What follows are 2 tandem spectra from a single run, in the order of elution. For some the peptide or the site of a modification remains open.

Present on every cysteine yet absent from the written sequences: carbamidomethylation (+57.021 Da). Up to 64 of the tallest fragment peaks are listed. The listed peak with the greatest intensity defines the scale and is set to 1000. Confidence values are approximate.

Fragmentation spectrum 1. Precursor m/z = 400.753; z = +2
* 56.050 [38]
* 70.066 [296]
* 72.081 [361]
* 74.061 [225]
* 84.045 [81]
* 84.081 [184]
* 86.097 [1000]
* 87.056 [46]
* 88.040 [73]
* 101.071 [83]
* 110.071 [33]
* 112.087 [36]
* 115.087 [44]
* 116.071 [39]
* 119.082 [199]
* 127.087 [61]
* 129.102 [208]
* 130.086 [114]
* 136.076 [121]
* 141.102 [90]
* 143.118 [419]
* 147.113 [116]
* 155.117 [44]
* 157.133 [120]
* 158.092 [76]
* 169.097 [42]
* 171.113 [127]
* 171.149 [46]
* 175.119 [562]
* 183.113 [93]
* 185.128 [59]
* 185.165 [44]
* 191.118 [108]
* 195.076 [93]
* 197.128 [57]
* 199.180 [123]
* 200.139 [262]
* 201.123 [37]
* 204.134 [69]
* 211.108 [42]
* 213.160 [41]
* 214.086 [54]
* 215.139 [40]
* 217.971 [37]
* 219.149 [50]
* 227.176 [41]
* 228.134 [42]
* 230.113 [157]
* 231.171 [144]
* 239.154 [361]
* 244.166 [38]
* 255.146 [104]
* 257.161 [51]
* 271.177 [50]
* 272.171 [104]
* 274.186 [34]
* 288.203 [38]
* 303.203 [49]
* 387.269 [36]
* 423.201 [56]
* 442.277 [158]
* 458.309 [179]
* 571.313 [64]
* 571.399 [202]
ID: TQIAIVR (65%)
Fragment matches: imm(V) 72.081, a1 74.061, imm(Q-17) 84.045, imm(L/I) 86.097, imm(Q) 101.071, imm(R-17) 112.087, y1-17 158.092, y1 175.119, b2 230.113, y2-17 257.161, y2 274.186, y3 387.269, y4 458.309, y5 571.399

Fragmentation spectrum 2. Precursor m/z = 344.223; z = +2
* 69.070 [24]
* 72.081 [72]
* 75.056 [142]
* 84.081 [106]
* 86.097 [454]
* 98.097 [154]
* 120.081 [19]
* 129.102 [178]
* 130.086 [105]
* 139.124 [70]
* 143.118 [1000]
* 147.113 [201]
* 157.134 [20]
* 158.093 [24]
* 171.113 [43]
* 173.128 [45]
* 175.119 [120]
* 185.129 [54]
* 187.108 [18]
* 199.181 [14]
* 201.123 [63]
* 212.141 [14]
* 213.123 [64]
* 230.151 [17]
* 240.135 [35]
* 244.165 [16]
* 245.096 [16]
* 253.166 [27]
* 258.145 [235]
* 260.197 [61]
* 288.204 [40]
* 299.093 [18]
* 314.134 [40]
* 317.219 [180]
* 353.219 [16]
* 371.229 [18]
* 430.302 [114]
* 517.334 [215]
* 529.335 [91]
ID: VASLLGK (35%) / GTVIGIK (5%)
The fragments do not clearly separate these candidates.
Fragment matches for the leading candidate: imm(V) 72.081, imm(K-17) 84.081, imm(L/I) 86.097, y1-18 129.102, y1-17 130.086, a2 143.118, y1 147.113, b2 171.113, internal SL-28 173.128, y2-17 187.108, internal SL 201.123, a3 230.151, b3-18 240.135, b3 258.145, y3 317.219, b4-18 353.219, b4 371.229, y4 430.302, y5 517.334

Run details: Species sampled: Mus musculus. Sample conditions: strain: C57BL/6; material: knee joint cartilage; health: osteoarthritis (anterior cruciate ligament transection). The proteins underwent trypsin digestion. The mass spectrometer used for acquisition was Q Exactive HF.